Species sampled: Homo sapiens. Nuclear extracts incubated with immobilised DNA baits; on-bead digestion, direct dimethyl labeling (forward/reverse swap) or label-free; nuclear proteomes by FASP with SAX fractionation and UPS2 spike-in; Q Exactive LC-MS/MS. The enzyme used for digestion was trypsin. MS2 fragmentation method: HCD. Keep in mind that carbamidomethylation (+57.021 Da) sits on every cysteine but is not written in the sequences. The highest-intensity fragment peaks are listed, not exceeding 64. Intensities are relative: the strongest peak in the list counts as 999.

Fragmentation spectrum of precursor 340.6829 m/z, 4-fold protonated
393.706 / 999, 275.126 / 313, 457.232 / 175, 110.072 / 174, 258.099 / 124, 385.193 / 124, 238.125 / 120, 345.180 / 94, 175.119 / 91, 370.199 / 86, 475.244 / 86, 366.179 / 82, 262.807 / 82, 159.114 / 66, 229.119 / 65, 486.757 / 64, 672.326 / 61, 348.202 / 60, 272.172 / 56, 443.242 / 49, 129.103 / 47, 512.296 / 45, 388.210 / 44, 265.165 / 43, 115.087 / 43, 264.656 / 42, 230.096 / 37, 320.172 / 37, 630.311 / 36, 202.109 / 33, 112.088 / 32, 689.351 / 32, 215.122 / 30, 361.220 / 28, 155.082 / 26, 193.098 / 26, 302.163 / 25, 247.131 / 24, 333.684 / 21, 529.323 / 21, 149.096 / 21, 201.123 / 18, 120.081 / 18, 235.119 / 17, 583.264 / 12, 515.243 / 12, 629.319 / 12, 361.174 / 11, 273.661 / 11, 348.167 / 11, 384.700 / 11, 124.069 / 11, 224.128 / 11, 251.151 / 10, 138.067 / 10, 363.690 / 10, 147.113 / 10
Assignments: y1 at 175.119; y2 at 272.172; y4 at 529.323; y4++ at 265.165; y5 at 689.351; y5++ at 345.180; y6++ at 393.706; y6+++ at 262.807; y7++ at 443.242; y8++ at 486.757; b2 at 275.126; b2++ at 138.067; b3 at 388.210; b4 at 475.244; b4++ at 238.125; y4-NH3 at 512.296; y5-NH3 at 672.326; y6-H2O++ at 384.700; y6-NH3++ at 385.193; b3-H2O at 370.199; b4-H2O at 457.232; b4-H2O++ at 229.119; a2 at 247.131; int LS at 201.123; int HL at 251.151; int PCTR at 515.243; imm H at 110.072; imm R-NH3 at 112.088
Proposed sequence: HHLSVPCTRPR
Certainty: very strong
PTMs: only the fixed ones | Monoisotopic mass: 1358.6990 Da | Bonds covered: 8 of 10 | Protein's organism: Homo sapiens | Precursor neutral mass: 1358.702 Da | Residues whose order the peaks leave open: T8-R9